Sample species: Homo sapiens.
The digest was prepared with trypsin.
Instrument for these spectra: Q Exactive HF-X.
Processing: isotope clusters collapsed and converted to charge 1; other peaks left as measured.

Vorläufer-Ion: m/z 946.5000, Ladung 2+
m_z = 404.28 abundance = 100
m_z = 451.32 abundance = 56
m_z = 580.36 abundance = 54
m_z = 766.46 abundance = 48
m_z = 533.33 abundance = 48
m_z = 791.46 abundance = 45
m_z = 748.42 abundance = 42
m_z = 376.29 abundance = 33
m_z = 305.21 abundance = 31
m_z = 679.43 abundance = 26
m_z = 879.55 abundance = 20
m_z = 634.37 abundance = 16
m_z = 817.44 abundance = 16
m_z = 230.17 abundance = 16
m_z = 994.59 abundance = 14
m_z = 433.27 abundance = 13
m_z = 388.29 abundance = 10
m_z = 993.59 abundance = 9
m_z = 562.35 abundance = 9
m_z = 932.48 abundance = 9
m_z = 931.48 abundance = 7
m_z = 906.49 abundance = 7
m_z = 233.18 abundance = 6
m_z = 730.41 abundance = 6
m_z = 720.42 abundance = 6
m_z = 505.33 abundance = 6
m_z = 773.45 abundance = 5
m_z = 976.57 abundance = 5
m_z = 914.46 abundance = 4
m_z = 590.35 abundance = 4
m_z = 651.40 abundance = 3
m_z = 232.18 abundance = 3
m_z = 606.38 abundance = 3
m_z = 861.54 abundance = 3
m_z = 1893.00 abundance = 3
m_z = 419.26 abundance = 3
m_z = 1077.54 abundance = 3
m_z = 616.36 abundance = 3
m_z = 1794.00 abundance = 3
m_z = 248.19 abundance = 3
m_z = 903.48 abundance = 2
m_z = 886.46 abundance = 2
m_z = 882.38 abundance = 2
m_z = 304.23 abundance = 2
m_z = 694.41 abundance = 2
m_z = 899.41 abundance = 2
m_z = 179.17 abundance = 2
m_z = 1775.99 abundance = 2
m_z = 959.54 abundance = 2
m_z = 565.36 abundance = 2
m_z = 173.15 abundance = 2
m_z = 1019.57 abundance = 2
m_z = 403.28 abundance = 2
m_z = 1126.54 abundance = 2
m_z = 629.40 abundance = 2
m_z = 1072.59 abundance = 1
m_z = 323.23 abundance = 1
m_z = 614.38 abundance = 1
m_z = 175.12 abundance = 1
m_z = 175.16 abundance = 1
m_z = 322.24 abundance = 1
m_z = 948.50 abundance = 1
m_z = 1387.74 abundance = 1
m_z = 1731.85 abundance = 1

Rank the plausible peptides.
(+304.21)-VETNC(+47.98)NLSVEK(+304.21) (prob. 0.90)

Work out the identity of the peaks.
451.32 y1+ | 580.36 y2+ | 679.43 y3+ | 766.46 y4+ | 879.55 y5+ | 993.59 y6+ | 404.28 b1+ | 533.33 b2+ | 634.37 b3+ | 748.42 b4+ | 899.41 b5+ | 1126.54 b7+ | 562.35 y2-H2O+ | 861.54 y5-H2O+ | 976.57 y6-NH3+ | 616.36 b3-H2O+ | 730.41 b4-H2O+ | 882.38 b5-NH3+ | 376.29 a1+ | 505.33 a2+ | 606.38 a3+ | 720.42 a4+ | 305.21 intact tag

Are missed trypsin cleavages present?
No, none.

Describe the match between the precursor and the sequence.
Calculated m/z: 946.5000; error: 0.0 ppm.